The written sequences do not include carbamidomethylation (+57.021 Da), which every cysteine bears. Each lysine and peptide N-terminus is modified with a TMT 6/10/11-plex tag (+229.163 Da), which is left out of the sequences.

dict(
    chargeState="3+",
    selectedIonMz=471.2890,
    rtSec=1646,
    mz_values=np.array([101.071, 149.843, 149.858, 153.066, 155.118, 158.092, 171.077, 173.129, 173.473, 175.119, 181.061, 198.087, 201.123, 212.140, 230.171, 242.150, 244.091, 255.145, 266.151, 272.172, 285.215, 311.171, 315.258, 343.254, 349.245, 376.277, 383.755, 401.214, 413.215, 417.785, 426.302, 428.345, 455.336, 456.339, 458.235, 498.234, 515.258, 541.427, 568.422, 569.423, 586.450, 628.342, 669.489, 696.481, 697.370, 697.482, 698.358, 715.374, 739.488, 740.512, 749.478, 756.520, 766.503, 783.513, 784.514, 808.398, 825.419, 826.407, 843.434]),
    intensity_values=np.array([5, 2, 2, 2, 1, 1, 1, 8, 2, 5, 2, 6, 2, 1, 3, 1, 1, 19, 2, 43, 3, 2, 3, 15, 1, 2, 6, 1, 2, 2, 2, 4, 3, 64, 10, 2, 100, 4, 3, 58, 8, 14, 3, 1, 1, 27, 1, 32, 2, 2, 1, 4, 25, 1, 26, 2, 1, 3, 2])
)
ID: LLLQSIGGEPR
Match confidence: 99%
Next best: none close
Mods: only the fixed ones; Theoretical neutral mass: 1410.8398 Da; Intensity explained: 89%; Bonds covered: 10 of 10; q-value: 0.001; Order taken from the database: none
Peaks accounted for:
101.07: immonium Q
158.09: y1-NH3
173.13: internal SI-CO
175.12: y1
201.12: internal SI
230.17: tag ion
242.15: internal LQ
244.09: internal GGE
255.15: y2-NH3
272.17: y2
315.26: a1
343.25: b1
401.21: y3
413.22: y8-H2O²⁺
428.35: a2
456.34: b2
458.24: y4
498.23: y5-NH3
515.26: y5
541.43: a3
569.42: b3
628.34: y6
669.49: a4
697.37: y7-H2O
697.48: b4
715.37: y7
756.52: a5
766.50: b5-H2O
784.51: b5
825.42: y8-H2O
826.41: y8-NH3
843.43: y8

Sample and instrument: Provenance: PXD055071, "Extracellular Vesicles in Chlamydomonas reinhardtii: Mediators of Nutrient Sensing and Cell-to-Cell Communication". Derived from Chlamydomonas reinhardtii. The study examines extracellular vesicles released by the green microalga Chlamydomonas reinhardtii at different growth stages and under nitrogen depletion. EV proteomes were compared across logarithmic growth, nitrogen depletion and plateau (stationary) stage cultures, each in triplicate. Conditions of this sample: material: extracellular vesicles from culture medium. Proteolytic enzyme: trypsin. Fragmentation was carried out by HCD, with Orbitrap Fusion as the instrument.